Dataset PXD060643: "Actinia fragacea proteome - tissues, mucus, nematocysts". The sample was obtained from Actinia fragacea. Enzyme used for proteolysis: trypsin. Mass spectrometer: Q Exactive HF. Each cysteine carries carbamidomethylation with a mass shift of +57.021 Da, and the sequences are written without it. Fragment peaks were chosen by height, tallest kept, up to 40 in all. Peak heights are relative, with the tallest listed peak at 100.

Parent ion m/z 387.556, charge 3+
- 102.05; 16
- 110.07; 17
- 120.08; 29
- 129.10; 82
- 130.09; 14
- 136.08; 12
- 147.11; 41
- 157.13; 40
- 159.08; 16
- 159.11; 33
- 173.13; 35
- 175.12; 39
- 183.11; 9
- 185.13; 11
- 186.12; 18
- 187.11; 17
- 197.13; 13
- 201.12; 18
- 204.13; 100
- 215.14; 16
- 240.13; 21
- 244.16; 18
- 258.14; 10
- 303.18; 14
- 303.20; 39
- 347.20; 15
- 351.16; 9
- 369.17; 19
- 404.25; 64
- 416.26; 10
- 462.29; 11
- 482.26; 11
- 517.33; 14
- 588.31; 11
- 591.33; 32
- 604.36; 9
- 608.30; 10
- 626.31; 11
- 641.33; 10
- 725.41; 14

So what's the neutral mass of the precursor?
Subtract 1.00728 from the m/z and multiply the result by 3: 1159.646 Da.

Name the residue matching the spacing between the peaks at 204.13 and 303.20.
The distance between the peaks is 99.07, which fits the residue mass of valine (V), 99.07.

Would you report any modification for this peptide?
None.

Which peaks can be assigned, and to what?
y1 (147.11), y2 (204.13), y3 (303.20), y4 (404.25), y5 (517.33), y6 (604.36), b2 (258.14), y1-H2O (129.10), y1-NH3 (130.09), y2-H2O (186.12), y2-NH3 (187.11), b2-H2O (240.13), b3-H2O (369.17), b4-H2O (482.26), b6-H2O (626.31), a1 (102.05), SL-CO internal (173.13), SL-H2O internal (183.11), LT-H2O internal (197.13), SL internal (201.12), LT internal (215.14)

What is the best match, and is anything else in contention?
EKELGSLTVGK
ID confidence: near certain, 99%
Other contenders: none close

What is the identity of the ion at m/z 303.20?
The signal at m/z 303.20 is annotated y3: the last 3 residues (VGK), charge 1+.

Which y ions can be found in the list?
y1, y2, y3, y4, y5 and y6.